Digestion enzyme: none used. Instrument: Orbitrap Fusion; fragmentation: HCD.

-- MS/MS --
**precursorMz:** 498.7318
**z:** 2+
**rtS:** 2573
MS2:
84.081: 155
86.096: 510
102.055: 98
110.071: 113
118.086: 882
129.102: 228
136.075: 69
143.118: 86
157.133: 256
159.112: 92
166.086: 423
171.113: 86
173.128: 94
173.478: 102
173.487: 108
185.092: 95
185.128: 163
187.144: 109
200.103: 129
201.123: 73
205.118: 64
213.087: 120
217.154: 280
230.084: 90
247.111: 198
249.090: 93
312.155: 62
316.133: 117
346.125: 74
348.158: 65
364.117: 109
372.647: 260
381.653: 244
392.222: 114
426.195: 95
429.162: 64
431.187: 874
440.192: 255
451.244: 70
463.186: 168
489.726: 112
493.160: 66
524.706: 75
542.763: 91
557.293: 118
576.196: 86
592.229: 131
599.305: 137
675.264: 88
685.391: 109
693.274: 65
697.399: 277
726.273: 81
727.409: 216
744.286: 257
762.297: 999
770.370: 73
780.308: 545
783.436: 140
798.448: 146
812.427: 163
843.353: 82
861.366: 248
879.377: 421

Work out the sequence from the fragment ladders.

The precursor m/z of 498.7318 at charge 2+ translates to a neutral mass of 995.449 Da.

b series | from N-terminus | start H+ (1.007):
b2 247.111: +246.104 = a gap that could be M(+15.99) + V
b3 348.158: +101.047 = T
b4 463.186: +115.028 = D
b5 592.229: +129.043 = E
b6 693.274: +101.045 = T
b7 780.308: +87.034 = S
b8 879.377: +99.069 = V
Beyond the last b ion, up to the whole peptide (MH+, less water): 99.07 = V

Combined: [gap 246.104]TDETSVV. These steps give only the mass of each gap.

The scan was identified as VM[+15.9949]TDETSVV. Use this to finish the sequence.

246.104 = VM[+15.9949] (calculated 246.104)
Total: 995.448 Da calculated, 995.449 Da from the precursor.

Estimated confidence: 0.99
Fragment ions: y1 118.086; y2 217.154; b2 247.111; b3 348.158; b4 463.186; b5 592.229; b6 693.274; b7 780.308; b8 879.377; b6-H2O 675.264; b7-H2O 762.297; b8-H2O 861.366; parent-H2O^2 489.726; int. TDE 346.125; int. M[+15.9949]TD 364.117; int. M[+15.9949]TDE 493.160; immonium E 102.055